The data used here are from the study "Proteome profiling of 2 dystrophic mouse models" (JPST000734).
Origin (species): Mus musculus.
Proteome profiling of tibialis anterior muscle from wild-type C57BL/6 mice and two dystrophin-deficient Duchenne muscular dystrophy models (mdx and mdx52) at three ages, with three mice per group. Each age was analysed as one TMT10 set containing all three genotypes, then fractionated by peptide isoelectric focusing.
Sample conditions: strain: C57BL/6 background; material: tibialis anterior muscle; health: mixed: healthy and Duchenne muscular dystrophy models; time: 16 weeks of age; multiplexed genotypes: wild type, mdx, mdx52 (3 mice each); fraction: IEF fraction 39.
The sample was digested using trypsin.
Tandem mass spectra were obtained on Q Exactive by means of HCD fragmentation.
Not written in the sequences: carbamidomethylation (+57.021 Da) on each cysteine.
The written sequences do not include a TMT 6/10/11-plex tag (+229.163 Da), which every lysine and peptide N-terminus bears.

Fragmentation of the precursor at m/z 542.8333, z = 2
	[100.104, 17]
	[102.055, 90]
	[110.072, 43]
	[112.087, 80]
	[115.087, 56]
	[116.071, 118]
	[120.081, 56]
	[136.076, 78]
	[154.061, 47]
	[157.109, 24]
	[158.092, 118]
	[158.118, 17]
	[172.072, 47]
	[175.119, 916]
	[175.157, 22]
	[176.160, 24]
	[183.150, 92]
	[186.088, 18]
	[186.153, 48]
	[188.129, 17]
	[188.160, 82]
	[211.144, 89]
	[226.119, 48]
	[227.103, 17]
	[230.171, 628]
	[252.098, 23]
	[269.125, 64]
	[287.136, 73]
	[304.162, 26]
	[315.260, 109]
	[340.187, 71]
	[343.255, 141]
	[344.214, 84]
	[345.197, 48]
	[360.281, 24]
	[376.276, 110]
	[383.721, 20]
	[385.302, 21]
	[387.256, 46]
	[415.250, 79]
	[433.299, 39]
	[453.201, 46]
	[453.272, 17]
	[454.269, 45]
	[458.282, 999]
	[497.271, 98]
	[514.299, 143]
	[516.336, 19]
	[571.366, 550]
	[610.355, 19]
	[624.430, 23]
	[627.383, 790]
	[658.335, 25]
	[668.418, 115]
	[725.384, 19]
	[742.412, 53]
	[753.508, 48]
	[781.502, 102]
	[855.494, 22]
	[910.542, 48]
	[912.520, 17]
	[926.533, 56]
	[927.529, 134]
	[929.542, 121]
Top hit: LDLPIER
Est. probability: 0.85
Other candidates: IDIPLER (0.15)
The sequence fits with Ile and with Leu.
Theoretical neutral mass: 1083.6491 Da
Bond coverage: 6 of 6
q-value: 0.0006
Order taken from the database: none
Matched peaks (top candidate): imm. E 102.055 | imm. R-NH3 112.087 | y(1)-H2O 157.109 | y(1)-NH3 158.092 | y(1) 175.119 | int LP-CO 183.150 | int LP 211.144 | intact tag 230.171 | y(2)-NH3 287.136 | y(2) 304.162 | a(1) 315.260 | int PIE 340.187 | b(1) 343.255 | int LPIE 453.272 | b(2) 458.282 | y(4)-NH3 497.271 | y(4) 514.299 | b(3) 571.366 | y(5)-NH3 610.355 | y(5) 627.383 | b(4) 668.418 | y(6)-NH3 725.384 | y(6) 742.412 | a(5) 753.508 | b(5) 781.502 | b(6) 910.542